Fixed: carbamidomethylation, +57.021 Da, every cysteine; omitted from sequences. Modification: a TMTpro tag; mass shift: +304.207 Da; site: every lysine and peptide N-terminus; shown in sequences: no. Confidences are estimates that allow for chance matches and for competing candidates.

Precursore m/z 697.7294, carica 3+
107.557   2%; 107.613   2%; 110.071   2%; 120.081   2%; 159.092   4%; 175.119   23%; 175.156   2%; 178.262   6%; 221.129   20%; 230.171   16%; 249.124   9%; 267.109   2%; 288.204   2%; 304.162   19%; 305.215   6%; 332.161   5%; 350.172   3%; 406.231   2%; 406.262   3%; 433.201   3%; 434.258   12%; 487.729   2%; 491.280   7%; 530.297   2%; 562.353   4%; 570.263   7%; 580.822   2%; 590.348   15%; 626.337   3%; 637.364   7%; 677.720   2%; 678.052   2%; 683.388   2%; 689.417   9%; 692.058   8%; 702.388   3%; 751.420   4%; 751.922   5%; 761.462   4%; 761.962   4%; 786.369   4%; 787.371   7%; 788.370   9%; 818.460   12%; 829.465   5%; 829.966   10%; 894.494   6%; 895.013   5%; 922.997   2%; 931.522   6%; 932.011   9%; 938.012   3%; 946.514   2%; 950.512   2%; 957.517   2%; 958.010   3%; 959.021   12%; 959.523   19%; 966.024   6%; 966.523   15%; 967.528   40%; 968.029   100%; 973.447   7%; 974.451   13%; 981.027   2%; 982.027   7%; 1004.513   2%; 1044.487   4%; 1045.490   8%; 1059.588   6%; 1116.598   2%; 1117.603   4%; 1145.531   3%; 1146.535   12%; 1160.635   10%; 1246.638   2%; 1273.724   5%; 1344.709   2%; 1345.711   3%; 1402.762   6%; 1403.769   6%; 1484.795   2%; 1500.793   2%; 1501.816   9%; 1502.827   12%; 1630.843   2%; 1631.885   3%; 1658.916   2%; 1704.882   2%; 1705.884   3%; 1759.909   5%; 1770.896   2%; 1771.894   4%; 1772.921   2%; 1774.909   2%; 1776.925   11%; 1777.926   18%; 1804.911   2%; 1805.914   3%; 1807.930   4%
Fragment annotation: {"175.119": "y1", "304.162": "y2", "433.201": "y3", "570.263": "y4", "1059.588": "y6", "530.297": "y6²⁺", "1160.635": "y7", "580.822": "y7²⁺", "1273.724": "y8", "637.364": "y8²⁺", "1402.762": "y9", "751.420": "y10²⁺", "829.465": "y12²⁺", "434.258": "b1", "491.280": "b2", "590.348": "b3", "689.417": "b4", "818.460": "b5", "761.462": "b9²⁺", "1484.795": "y10-NH3", "950.512": "b12-NH3²⁺", "406.262": "a1", "562.353": "a3", "692.058": "precursor-NH3³⁺", "110.071": "H immonium", "305.215": "tag ion", "751.922": "y10²⁺ M+1", "761.962": "b9²⁺ M+1", "1403.769": "y9 M+1"}
Proposed sequence: EGVVEITGKHEER
P(correct): 99%
Alternative assignments: n/a
Mods: only the fixed ones
Monoisotopic mass: 2090.1617 Da
Error: +2.2 ppm
Explained intensity: 28%
Protein match: Heat shock protein beta-1 (Hspb1, P14602)
Observed mass: 2090.166 Da
Residues whose order the peaks leave open: G8-K9

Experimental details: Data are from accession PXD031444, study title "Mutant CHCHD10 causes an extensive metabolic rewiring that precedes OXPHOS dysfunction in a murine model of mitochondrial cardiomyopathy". The sample derives from Mus musculus. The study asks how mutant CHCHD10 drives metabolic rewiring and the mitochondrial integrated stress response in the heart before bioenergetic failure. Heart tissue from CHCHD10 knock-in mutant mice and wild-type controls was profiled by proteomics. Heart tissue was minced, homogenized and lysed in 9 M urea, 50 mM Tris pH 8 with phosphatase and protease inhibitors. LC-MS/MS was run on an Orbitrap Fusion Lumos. Experimental condition: material: heart. The sample was digested using trypsin. Acquired on Orbitrap Fusion Lumos with HCD.